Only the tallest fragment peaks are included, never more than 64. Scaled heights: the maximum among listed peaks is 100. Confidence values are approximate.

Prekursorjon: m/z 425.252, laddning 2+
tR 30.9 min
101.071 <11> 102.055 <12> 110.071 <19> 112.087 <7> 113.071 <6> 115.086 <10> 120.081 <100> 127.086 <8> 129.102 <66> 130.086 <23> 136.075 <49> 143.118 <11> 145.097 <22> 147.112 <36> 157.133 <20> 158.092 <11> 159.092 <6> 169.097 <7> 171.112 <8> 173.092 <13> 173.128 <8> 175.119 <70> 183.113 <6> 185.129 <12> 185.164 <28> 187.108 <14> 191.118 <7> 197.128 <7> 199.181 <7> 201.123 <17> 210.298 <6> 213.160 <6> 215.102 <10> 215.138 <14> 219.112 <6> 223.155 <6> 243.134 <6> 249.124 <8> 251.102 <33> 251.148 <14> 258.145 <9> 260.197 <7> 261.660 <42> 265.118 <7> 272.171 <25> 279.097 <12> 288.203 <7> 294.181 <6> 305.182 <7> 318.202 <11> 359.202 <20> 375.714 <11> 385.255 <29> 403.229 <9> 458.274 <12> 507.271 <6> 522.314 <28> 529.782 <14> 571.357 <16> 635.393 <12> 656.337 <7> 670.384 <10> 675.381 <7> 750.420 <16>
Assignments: y1+ = 175.12, y2+ = 272.17, y3+ = 385.26, y4+ = 522.31, y4++ = 261.66, y5+ = 635.39, y5++ = 318.20, y6+ = 750.42, y6++ = 375.71, b2+ = 215.10, b6+ = 675.38, y1-NH3+ = 158.09, a2+ = 187.11, Imm-H = 110.07, Imm-R-NH3 = 112.09
Putative IDs:
1. VDLHLPR (confidence 0.90)
Chemical formula: C38H64N12O10; Monoisotopic mass: 848.4868 Da; Matched intensity: 29%; Cleavages seen: 6 of 6; Neutral mass: 848.489 Da; Order taken from the database: none

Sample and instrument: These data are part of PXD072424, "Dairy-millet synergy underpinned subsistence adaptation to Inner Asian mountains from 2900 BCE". Sample: Homo sapiens. Experimental condition: material: dental calculus; extract: EDTA demineralization, FASP tryptic digest. Proteolytic enzyme: trypsin. Run on Q Exactive HF.